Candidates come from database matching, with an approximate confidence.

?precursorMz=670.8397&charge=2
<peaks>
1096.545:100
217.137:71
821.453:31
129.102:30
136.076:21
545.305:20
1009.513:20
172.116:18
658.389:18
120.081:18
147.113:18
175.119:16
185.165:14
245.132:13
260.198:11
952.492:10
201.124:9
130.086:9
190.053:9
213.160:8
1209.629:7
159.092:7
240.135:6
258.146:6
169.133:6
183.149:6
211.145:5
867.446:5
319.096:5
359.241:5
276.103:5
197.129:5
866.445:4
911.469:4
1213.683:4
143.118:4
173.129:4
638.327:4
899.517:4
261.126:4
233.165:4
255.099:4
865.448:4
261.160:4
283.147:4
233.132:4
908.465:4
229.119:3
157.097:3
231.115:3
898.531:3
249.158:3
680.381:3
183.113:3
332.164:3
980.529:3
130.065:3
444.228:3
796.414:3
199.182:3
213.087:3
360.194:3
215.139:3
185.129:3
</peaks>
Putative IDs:
* MISGMYLGEIAR (99%)
Mods: none | Calculated monoisotopic mass: 1339.6628 Da | Precursor error: +1.5 ppm | Share of listed intensity explained: 58% | Bond coverage: 9 of 11 | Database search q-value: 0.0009
Matched peaks: 136.076 Imm-Y, 173.129 IS-CO internal, 175.119 y(1), 183.113 IS-H2O internal, 185.129 IA internal, 201.124 IS internal, 217.137 a(2), 240.135 ISG-H2O internal, 245.132 b(2), 258.146 ISG internal, 276.103 SGM internal, 332.164 b(3), 359.241 y(3), 545.305 y(5), 658.389 y(6), 821.453 y(7), 952.492 y(8), 1009.513 y(9), 1096.545 y(10), 1209.629 y(11)

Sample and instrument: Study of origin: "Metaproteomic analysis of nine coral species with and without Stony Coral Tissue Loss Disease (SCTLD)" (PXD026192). Experimental condition: organism: Pseudodiploria clivosa; material: coral nubbin (tissue with skeleton). Digested with trypsin. The mass spectrometer used for acquisition was Orbitrap Fusion Lumos.